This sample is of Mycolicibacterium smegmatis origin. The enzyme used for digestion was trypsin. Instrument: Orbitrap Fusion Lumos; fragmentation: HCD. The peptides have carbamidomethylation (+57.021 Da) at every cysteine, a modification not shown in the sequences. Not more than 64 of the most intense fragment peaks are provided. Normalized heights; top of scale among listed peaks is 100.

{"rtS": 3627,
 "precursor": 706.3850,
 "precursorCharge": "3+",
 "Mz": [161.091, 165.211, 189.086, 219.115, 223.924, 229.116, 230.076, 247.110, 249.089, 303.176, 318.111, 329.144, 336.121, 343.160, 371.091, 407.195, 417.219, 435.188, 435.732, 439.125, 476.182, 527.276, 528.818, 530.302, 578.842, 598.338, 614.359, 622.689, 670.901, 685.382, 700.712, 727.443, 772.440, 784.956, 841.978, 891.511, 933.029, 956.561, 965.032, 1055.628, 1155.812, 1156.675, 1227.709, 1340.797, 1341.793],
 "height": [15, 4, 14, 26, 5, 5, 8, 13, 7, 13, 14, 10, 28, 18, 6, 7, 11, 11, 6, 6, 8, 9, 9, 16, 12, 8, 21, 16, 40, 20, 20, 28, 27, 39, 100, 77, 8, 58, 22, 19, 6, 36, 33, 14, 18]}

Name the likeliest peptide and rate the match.
STM(+15.99)VNDILATVLANKLNGAR
Match probability: 0.99

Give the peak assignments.
y3+: 303.18
y4+: 417.22
y5+: 530.30
y7+: 772.44
y9+: 956.56
y10+: 1055.63
y11+: 1156.68
y11++: 578.84
y12+: 1227.71
y12++: 614.36
y13+: 1340.80
y13++: 670.90
y14++: 727.44
y15++: 784.96
y16++: 841.98
y17++: 891.51
y18++: 965.03
b2+: 189.09
b3+: 336.12
b4+: 435.19
y18-CH4SO++: 933.03
b3-H2O+: 318.11
a2+: 161.09
a4+: 407.20
p-NH3+++: 700.71
int(M(+15.99)V-CO): 219.12
int(DI): 229.12
int(ND): 230.08
int(M(+15.99)V): 247.11
int(TM(+15.99)): 249.09
int(VND): 329.14
int(NDI): 343.16
int(M(+15.99)VND): 476.18
y13+ isotope: 1341.79

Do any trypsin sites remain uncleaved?
The enzyme failed to cut after K15, giving a count of 1.

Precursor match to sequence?
Calculated m/z: 706.3843; error: +1.0 ppm.

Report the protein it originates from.
UvrABC system protein A (uvrA, A0QYW4), residues 658 to 677.